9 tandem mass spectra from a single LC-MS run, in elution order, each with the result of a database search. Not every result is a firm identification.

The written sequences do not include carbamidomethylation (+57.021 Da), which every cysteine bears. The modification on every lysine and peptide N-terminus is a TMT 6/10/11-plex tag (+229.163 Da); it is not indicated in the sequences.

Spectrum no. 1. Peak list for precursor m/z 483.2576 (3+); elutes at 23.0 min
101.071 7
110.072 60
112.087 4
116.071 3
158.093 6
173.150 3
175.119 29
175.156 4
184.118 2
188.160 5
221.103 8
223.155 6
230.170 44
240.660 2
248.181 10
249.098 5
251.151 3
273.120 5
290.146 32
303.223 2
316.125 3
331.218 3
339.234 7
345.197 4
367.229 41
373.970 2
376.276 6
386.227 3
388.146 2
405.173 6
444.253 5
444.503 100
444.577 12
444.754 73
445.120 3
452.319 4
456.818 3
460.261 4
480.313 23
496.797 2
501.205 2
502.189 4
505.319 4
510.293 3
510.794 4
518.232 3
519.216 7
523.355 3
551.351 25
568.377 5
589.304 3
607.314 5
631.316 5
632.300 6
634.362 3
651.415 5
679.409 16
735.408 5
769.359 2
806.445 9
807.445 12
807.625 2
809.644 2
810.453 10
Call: HLAQHLNN[Deamidated]DR
Match confidence: high
Precursor mass error: -1.4 ppm
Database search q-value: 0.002
Species: Homo sapiens
Precursor neutral mass: 1446.751 Da
Residues whose order the peaks leave open: none
Fragment matches:
101.071 7 Q immonium
110.072 60 H immonium
112.087 4 R-NH3 immonium
116.071 3 n/a
158.093 6 y1-NH3
173.150 3 n/a
175.119 29 y1
175.156 4 n/a
184.118 2 b1^2+
188.160 5 n/a
221.103 8 n/a
223.155 6 internal HL-CO
230.170 44 tag ion
240.660 2 b2^2+
248.181 10 n/a
249.098 5 n/a
251.151 3 internal HL
273.120 5 y2-NH3
290.146 32 y2
303.223 2 n/a
316.125 3 n/a
331.218 3 n/a
339.234 7 a1
345.197 4 n/a
367.229 41 b1
373.970 2 n/a
376.276 6 n/a
386.227 3 n/a
388.146 2 y3-NH3
405.173 6 y3
444.253 5 n/a
444.503 100 n/a
444.577 12 n/a
444.754 73 n/a
445.120 3 n/a
452.319 4 a2
456.818 3 n/a
460.261 4 n/a
480.313 23 b2
496.797 2 n/a
501.205 2 y4-H2O
502.189 4 y4-NH3
505.319 4 n/a
510.293 3 n/a
510.794 4 n/a
518.232 3 n/a
519.216 7 y4
523.355 3 a3
551.351 25 b3
568.377 5 n/a
589.304 3 n/a
607.314 5 n/a
631.316 5 n/a
632.300 6 y5
634.362 3 n/a
651.415 5 a4
679.409 16 b4
735.408 5 n/a
769.359 2 y6
806.445 9 n/a
807.445 12 n/a
807.625 2 n/a
809.644 2 n/a
810.453 10 n/a

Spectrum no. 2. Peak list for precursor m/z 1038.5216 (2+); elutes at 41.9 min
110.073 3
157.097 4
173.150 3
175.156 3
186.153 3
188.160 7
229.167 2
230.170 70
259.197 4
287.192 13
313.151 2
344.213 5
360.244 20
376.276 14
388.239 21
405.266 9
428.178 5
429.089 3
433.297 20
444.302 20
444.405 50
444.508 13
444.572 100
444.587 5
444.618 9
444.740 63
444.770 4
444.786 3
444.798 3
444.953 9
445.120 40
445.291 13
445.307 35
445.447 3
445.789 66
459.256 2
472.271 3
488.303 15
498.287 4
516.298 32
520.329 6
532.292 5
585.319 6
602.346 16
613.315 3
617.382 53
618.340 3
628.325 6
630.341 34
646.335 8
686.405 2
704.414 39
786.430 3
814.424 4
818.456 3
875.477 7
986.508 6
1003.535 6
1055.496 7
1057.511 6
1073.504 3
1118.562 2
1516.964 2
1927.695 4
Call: GTQNP[Oxidation]SQDQGNSPSGK
Match confidence: low
Precursor neutral mass: 2075.029 Da
Fragment matches:
110.073 3 n/a
157.097 4 n/a
173.150 3 n/a
175.156 3 n/a
186.153 3 n/a
188.160 7 n/a
229.167 2 n/a
230.170 70 tag ion
259.197 4 a1
287.192 13 b1
313.151 2 n/a
344.213 5 n/a
360.244 20 a2
376.276 14 y1
388.239 21 b2
405.266 9 n/a
428.178 5 n/a
429.089 3 n/a
433.297 20 y2
444.302 20 n/a
444.405 50 n/a
444.508 13 n/a
444.572 100 n/a
444.587 5 n/a
444.618 9 n/a
444.740 63 n/a
444.770 4 n/a
444.786 3 n/a
444.798 3 n/a
444.953 9 n/a
445.120 40 n/a
445.291 13 n/a
445.307 35 n/a
445.447 3 n/a
445.789 66 n/a
459.256 2 n/a
472.271 3 n/a
488.303 15 a3
498.287 4 b3-H2O
516.298 32 b3
520.329 6 y3
532.292 5 n/a
585.319 6 n/a
602.346 16 a4
613.315 3 b4-NH3
617.382 53 y4
618.340 3 n/a
628.325 6 n/a
630.341 34 b4
646.335 8 n/a
686.405 2 y5-H2O
704.414 39 y5
786.430 3 n/a
814.424 4 n/a
818.456 3 y6
875.477 7 y7
986.508 6 y8-NH3
1003.535 6 y8
1055.496 7 b8-H2O
1057.511 6 n/a
1073.504 3 b8
1118.562 2 y9
1516.964 2 n/a
1927.695 4 n/a

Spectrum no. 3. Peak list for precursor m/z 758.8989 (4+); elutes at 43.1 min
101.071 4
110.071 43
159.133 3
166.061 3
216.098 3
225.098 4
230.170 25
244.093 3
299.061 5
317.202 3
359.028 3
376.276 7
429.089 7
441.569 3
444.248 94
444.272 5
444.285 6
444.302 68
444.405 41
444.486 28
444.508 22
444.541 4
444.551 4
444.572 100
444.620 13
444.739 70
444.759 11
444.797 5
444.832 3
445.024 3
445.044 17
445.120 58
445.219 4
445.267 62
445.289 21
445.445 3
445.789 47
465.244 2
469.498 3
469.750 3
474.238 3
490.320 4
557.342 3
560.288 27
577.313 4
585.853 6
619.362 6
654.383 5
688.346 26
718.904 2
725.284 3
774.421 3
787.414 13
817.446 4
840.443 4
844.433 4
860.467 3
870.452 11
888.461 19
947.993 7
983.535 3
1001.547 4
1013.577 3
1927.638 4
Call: SQN[Deamidated]QVTIHSQDQEHGHKENK
Match confidence: fairly high
Precursor mass error: -0.5 ppm
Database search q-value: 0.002
Species: Homo sapiens
Precursor neutral mass: 3031.566 Da
Residues whose order the peaks leave open: Q2-N3, S9-Q10, D11-Q12, H16-K17
Fragment matches:
101.071 4 Q immonium
110.071 43 H immonium
159.133 3 n/a
166.061 3 n/a
216.098 3 n/a
225.098 4 n/a
230.170 25 tag ion
244.093 3 n/a
299.061 5 n/a
317.202 3 b1
359.028 3 n/a
376.276 7 y1
429.089 7 n/a
441.569 3 n/a
444.248 94 n/a
444.272 5 n/a
444.285 6 n/a
444.302 68 n/a
444.405 41 n/a
444.486 28 n/a
444.508 22 n/a
444.541 4 n/a
444.551 4 n/a
444.572 100 n/a
444.620 13 n/a
444.739 70 n/a
444.759 11 n/a
444.797 5 n/a
444.832 3 n/a
445.024 3 n/a
445.044 17 n/a
445.120 58 n/a
445.219 4 n/a
445.267 62 n/a
445.289 21 n/a
445.445 3 n/a
445.789 47 n/a
465.244 2 n/a
469.498 3 n/a
469.750 3 n/a
474.238 3 n/a
490.320 4 y2
557.342 3 y5^2+
560.288 27 b3
577.313 4 n/a
585.853 6 y6^2+
619.362 6 y3
654.383 5 y7^2+
688.346 26 b4
718.904 2 y8^2+
725.284 3 n/a
774.421 3 y9-NH3^2+
787.414 13 b5
817.446 4 n/a
840.443 4 y10^2+
844.433 4 n/a
860.467 3 a6
870.452 11 b6-H2O
888.461 19 b6
947.993 7 y12^2+
983.535 3 b7-H2O
1001.547 4 b7
1013.577 3 n/a
1927.638 4 n/a

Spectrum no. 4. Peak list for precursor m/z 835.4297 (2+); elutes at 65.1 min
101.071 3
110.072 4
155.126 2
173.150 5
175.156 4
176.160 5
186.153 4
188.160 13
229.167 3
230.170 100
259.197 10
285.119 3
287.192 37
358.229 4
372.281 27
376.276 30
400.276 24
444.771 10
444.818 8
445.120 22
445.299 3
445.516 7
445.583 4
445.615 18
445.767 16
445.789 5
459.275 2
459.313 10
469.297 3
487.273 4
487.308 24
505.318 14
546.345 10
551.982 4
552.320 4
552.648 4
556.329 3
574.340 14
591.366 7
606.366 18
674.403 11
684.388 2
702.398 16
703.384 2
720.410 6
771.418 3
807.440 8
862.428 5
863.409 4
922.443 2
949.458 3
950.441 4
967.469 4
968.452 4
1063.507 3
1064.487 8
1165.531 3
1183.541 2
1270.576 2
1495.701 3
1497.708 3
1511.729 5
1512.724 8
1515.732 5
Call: GLSSQCSN[Deamidated]TEK
Match confidence: medium
Next best: GLSSQ[Deamidated]CSNTEK - very low
Species: Homo sapiens
Precursor neutral mass: 1668.845 Da
Fragment matches, taking the likeliest candidate:
101.071 3 Q immonium
110.072 4 n/a
155.126 2 n/a
173.150 5 n/a
175.156 4 n/a
176.160 5 n/a
186.153 4 n/a
188.160 13 n/a
229.167 3 n/a
230.170 100 tag ion
259.197 10 a1
285.119 3 n/a
287.192 37 b1
358.229 4 n/a
372.281 27 a2
376.276 30 y1
400.276 24 b2
444.771 10 n/a
444.818 8 n/a
445.120 22 n/a
445.299 3 n/a
445.516 7 n/a
445.583 4 n/a
445.615 18 n/a
445.767 16 n/a
445.789 5 n/a
459.275 2 n/a
459.313 10 a3
469.297 3 b3-H2O
487.273 4 n/a
487.308 24 b3
505.318 14 y2
546.345 10 a4
551.982 4 n/a
552.320 4 n/a
552.648 4 n/a
556.329 3 b4-H2O
574.340 14 b4
591.366 7 n/a
606.366 18 y3
674.403 11 a5
684.388 2 b5-H2O
702.398 16 b5
703.384 2 y4-H2O
720.410 6 n/a
771.418 3 n/a
807.440 8 n/a
862.428 5 b6
863.409 4 n/a
922.443 2 n/a
949.458 3 b7
950.441 4 y6-H2O
967.469 4 n/a
968.452 4 y6
1063.507 3 n/a
1064.487 8 b8
1165.531 3 b9
1183.541 2 y8
1270.576 2 y9
1495.701 3 n/a
1497.708 3 n/a
1511.729 5 n/a
1512.724 8 n/a
1515.732 5 n/a

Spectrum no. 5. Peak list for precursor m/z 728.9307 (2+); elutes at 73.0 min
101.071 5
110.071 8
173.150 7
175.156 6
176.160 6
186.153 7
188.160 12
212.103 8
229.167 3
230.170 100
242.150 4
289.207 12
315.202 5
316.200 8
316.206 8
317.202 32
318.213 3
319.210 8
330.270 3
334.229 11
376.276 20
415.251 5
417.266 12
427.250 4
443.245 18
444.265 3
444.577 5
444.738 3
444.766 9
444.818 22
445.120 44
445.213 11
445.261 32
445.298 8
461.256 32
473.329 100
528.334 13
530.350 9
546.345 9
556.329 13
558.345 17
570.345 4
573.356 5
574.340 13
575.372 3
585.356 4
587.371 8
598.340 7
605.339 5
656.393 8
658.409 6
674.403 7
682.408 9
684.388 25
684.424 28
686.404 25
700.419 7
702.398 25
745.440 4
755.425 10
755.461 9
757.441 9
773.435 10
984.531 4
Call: no reliable match
Precursor neutral mass: 1455.847 Da

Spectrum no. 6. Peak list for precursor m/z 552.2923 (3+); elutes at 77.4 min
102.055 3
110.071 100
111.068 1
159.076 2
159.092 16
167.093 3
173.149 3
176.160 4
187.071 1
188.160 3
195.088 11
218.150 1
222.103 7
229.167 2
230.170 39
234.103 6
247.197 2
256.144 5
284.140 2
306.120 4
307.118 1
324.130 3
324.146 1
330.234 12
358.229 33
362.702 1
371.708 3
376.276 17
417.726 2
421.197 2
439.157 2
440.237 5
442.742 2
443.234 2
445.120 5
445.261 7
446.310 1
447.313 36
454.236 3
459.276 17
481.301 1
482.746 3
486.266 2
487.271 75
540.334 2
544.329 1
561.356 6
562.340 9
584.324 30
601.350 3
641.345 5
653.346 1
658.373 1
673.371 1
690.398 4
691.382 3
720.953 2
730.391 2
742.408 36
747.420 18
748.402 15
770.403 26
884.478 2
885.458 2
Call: QEPWHGEN[Deamidated]AK
Match confidence: high
Precursor mass error: +2.1 ppm
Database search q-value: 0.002
Species: Homo sapiens
Precursor neutral mass: 1653.855 Da
Residues whose order the peaks leave open: none
Fragment matches:
102.055 3 E immonium
110.071 100 H immonium
111.068 1 n/a
159.076 2 internal GE-CO
159.092 16 W immonium
167.093 3 internal HG-CO
173.149 3 n/a
176.160 4 n/a
187.071 1 internal GE
188.160 3 n/a
195.088 11 internal HG
218.150 1 n/a
222.103 7 n/a
229.167 2 n/a
230.170 39 tag ion
234.103 6 n/a
247.197 2 n/a
256.144 5 internal PW-CO
284.140 2 internal PW
306.120 4 internal HGE-H2O
307.118 1 n/a
324.130 3 internal HGE
324.146 1 internal WH
330.234 12 a1
358.229 33 b1
362.702 1 n/a
371.708 3 n/a
376.276 17 y1
417.726 2 n/a
421.197 2 internal PWH
439.157 2 internal HGEN[Deamidated]
440.237 5 n/a
442.742 2 n/a
443.234 2 y6^2+
445.120 5 n/a
445.261 7 n/a
446.310 1 n/a
447.313 36 y2
454.236 3 b5^2+
459.276 17 a2
481.301 1 n/a
482.746 3 b6^2+
486.266 2 n/a
487.271 75 b2
540.334 2 n/a
544.329 1 y3-H2O
561.356 6 n/a
562.340 9 y3
584.324 30 b3
601.350 3 n/a
641.345 5 n/a
653.346 1 n/a
658.373 1 n/a
673.371 1 y4-H2O
690.398 4 n/a
691.382 3 y4
720.953 2 n/a
730.391 2 y5-H2O
742.408 36 a4
747.420 18 n/a
748.402 15 y5
770.403 26 b4
884.478 2 n/a
885.458 2 y6

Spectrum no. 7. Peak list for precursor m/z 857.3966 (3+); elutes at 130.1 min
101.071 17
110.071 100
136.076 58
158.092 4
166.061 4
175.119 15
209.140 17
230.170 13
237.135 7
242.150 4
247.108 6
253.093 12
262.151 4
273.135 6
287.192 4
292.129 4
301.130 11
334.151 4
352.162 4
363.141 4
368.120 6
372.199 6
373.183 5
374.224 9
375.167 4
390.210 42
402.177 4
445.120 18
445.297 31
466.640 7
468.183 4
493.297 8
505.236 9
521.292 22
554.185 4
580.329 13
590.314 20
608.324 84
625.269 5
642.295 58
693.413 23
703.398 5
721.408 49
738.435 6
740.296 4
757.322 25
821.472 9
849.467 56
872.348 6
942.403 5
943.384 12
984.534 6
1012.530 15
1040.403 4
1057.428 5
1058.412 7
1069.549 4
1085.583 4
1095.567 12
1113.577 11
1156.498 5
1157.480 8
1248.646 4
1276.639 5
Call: GSFSIQYTYHVDAN[Deamidated]DHDQSR
Match confidence: high
Precursor mass error: +0.3 ppm
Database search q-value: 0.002
Species: Homo sapiens
Precursor neutral mass: 2569.168 Da
Residues whose order the peaks leave open: none
Fragment matches:
101.071 17 Q immonium
110.071 100 H immonium
136.076 58 Y immonium
158.092 4 y1-NH3
166.061 4 n/a
175.119 15 y1
209.140 17 internal HV-CO
230.170 13 tag ion
237.135 7 internal HV
242.150 4 internal IQ
247.108 6 n/a
253.093 12 internal DH
262.151 4 y2
273.135 6 internal YH-CO
287.192 4 b1
292.129 4 internal QY
301.130 11 internal YH
334.151 4 n/a
352.162 4 internal HVD
363.141 4 n/a
368.120 6 internal N[Deamidated]DH
372.199 6 y3-H2O
373.183 5 y3-NH3
374.224 9 b2
375.167 4 n/a
390.210 42 y3
402.177 4 internal TYH
445.120 18 n/a
445.297 31 n/a
466.640 7 n/a
468.183 4 internal HDQS
493.297 8 a3
505.236 9 y4
521.292 22 b3
554.185 4 n/a
580.329 13 a4
590.314 20 b4-H2O
608.324 84 b4
625.269 5 y5-NH3
642.295 58 y5
693.413 23 a5
703.398 5 b5-H2O
721.408 49 b5
738.435 6 n/a
740.296 4 y6-NH3
757.322 25 y6
821.472 9 a6
849.467 56 b6
872.348 6 y7
942.403 5 n/a
943.384 12 y8
984.534 6 a7
1012.530 15 b7
1040.403 4 y9-H2O
1057.428 5 n/a
1058.412 7 y9
1069.549 4 n/a
1085.583 4 a8
1095.567 12 b8-H2O
1113.577 11 b8
1156.498 5 n/a
1157.480 8 y10
1248.646 4 a9
1276.639 5 b9

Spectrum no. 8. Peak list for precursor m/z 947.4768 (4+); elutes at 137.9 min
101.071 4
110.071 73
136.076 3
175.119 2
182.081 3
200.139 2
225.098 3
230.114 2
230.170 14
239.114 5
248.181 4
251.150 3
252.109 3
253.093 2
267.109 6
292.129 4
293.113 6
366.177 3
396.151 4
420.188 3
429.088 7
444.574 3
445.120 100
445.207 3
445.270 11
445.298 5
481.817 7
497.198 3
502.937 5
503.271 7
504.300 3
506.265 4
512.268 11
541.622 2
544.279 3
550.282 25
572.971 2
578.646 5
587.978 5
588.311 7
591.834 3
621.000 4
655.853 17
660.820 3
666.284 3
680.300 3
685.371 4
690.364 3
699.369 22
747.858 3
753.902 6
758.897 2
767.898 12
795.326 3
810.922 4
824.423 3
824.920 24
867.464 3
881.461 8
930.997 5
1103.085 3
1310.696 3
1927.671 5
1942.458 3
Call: YKQESSESHNIVITEHEVAQDDHLTQQY
Match confidence: fairly high
Precursor mass error: +6.4 ppm
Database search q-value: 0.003
Species: Homo sapiens
Precursor neutral mass: 3785.878 Da
Residues whose order the peaks leave open: Y1-E4, S5-E7, I13-Q27
Fragment matches:
101.071 4 Q immonium
110.071 73 H immonium
136.076 3 Y immonium
175.119 2 n/a
182.081 3 y1
200.139 2 n/a
225.098 3 internal SH
230.114 2 internal TQ
230.170 14 tag ion
239.114 5 internal EH-CO
248.181 4 n/a
251.150 3 internal HL
252.109 3 internal HN
253.093 2 internal DH
267.109 6 internal EH
292.129 4 y2-H2O
293.113 6 y2-NH3
366.177 3 internal HEV
396.151 4 internal EHE
420.188 3 y3-H2O
429.088 7 n/a
444.574 3 n/a
445.120 100 n/a
445.207 3 n/a
445.270 11 n/a
445.298 5 n/a
481.817 7 n/a
497.198 3 internal TEHE
502.937 5 n/a
503.271 7 n/a
504.300 3 b4^2+
506.265 4 n/a
512.268 11 b9^3+
541.622 2 n/a
544.279 3 n/a
550.282 25 b10^3+
572.971 2 n/a
578.646 5 n/a
587.978 5 b11^3+
588.311 7 b11^3+ isotope
591.834 3 n/a
621.000 4 b12^3+
655.853 17 b7^2+
660.820 3 n/a
666.284 3 n/a
680.300 3 n/a
685.371 4 n/a
690.364 3 b8-H2O^2+
699.369 22 b8^2+
747.858 3 n/a
753.902 6 n/a
758.897 2 b9-H2O^2+
767.898 12 b9^2+
795.326 3 n/a
810.922 4 n/a
824.423 3 n/a
824.920 24 b10^2+
867.464 3 n/a
881.461 8 b11^2+
930.997 5 b12^2+
1103.085 3 n/a
1310.696 3 b7
1927.671 5 n/a
1942.458 3 n/a

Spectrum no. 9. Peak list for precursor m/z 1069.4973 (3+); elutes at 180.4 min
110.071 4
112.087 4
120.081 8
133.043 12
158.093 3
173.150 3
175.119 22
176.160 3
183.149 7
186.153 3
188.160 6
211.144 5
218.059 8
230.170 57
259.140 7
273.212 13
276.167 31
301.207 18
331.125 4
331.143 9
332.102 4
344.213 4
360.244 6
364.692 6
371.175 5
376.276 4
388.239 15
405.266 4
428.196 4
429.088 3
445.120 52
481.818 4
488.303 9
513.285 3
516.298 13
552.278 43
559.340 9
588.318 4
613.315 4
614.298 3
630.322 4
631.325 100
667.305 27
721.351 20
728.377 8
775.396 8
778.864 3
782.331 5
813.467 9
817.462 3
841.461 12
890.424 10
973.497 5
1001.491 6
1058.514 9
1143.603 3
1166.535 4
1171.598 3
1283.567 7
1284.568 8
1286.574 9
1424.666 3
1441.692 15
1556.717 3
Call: ASQDPLCGLCGNFN[Deamidated]GNMKDDFETR at M+1
Match confidence: fairly high
Species: Homo sapiens
Precursor neutral mass: 3205.470 Da (M+1 peak)
Residues whose order the peaks leave open: C10-F13, G15-K18, F21-E22
Fragment matches:
110.071 4 n/a
112.087 4 R-NH3 immonium
120.081 8 F immonium
133.043 12 C(cam) immonium
158.093 3 y1-NH3
173.150 3 n/a
175.119 22 y1
176.160 3 n/a
183.149 7 internal PL-CO
186.153 3 n/a
188.160 6 n/a
211.144 5 internal PL
218.059 8 internal CG
230.170 57 tag ion
259.140 7 y2-NH3
273.212 13 a1
276.167 31 y2
301.207 18 b1
331.125 4 internal SQD
331.143 9 internal LCG
332.102 4 internal CGN
344.213 4 n/a
360.244 6 a2
364.692 6 n/a
371.175 5 internal PLC
376.276 4 n/a
388.239 15 b2
405.266 4 n/a
428.196 4 internal PLCG
429.088 3 n/a
445.120 52 n/a
481.818 4 n/a
488.303 9 a3
513.285 3 n/a
516.298 13 b3
552.278 43 y4
559.340 9 n/a
588.318 4 internal KDD
613.315 4 b4-H2O
614.298 3 b4-NH3
630.322 4 n/a
631.325 100 b4
667.305 27 y5
721.351 20 y10^2+
728.377 8 b5
775.396 8 n/a
778.864 3 y11^2+
782.331 5 y6
813.467 9 a6
817.462 3 n/a
841.461 12 b6
890.424 10 n/a
973.497 5 a7
1001.491 6 b7
1058.514 9 b8
1143.603 3 a9
1166.535 4 n/a
1171.598 3 b9
1283.567 7 n/a
1284.568 8 n/a
1286.574 9 n/a
1424.666 3 y10-NH3
1441.692 15 y10
1556.717 3 y11

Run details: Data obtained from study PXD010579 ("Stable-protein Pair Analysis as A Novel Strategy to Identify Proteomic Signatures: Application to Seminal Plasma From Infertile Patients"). Sample origin: Homo sapiens. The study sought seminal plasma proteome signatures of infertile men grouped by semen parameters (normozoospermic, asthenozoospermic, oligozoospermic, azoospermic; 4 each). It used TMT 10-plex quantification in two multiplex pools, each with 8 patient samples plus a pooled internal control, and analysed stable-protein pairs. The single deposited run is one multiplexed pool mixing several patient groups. Experimental condition: material: seminal plasma. Protease used: trypsin. Instrument = LTQ Orbitrap Velos; fragmentation = HCD.